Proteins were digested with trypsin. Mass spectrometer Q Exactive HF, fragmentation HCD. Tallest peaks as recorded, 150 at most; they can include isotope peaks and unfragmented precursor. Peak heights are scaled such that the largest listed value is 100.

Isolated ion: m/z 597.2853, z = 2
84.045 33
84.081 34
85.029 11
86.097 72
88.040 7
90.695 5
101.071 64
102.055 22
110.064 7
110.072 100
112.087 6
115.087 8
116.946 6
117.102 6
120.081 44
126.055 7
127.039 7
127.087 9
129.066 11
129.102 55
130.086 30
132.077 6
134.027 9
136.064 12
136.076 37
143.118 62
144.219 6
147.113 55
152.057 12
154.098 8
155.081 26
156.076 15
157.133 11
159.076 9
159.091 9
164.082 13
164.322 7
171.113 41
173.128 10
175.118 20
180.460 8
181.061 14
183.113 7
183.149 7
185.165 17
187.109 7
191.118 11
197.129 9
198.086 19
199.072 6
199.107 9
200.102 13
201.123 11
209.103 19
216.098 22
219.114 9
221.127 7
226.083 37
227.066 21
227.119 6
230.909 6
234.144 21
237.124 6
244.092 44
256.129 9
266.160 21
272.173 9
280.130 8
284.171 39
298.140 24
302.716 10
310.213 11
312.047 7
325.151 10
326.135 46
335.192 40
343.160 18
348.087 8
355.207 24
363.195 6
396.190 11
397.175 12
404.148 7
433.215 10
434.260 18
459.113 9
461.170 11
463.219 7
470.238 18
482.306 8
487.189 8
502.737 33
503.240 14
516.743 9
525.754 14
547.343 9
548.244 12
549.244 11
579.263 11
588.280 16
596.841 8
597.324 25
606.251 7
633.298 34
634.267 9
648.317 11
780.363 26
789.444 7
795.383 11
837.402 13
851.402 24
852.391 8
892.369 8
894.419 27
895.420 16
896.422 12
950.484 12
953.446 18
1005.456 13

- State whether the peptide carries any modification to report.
  No.

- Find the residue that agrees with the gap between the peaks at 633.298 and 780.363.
  Peak-to-peak difference 147.065; matches phenylalanine (F), residue mass 147.068.

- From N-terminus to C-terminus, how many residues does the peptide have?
  Length: 10 residues.

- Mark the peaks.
  84.045: imm(Q-NH3)
84.081: imm(K-NH3)
88.040: imm(D)
101.071: a1
110.072: imm(H)
120.081: imm(F)
129.102: y1-H2O
130.086: y1-NH3
136.076: imm(Y)
147.113: y1
216.098: a2
226.083: b2-H2O
227.066: b2-NH3
244.092: b2
266.160: y2-H2O
284.171: y2
325.151: b3-H2O
326.135: b3-NH3
343.160: b3
355.207: y3
396.190: b4-H2O
397.175: b4-NH3
470.238: y4
487.189: int(YDAH)
588.280: parent-H2O 2+
633.298: y5
780.363: y6
851.402: y7

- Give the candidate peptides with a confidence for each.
  QDVAFYDAHK
Assignment confidence: very strong, 99%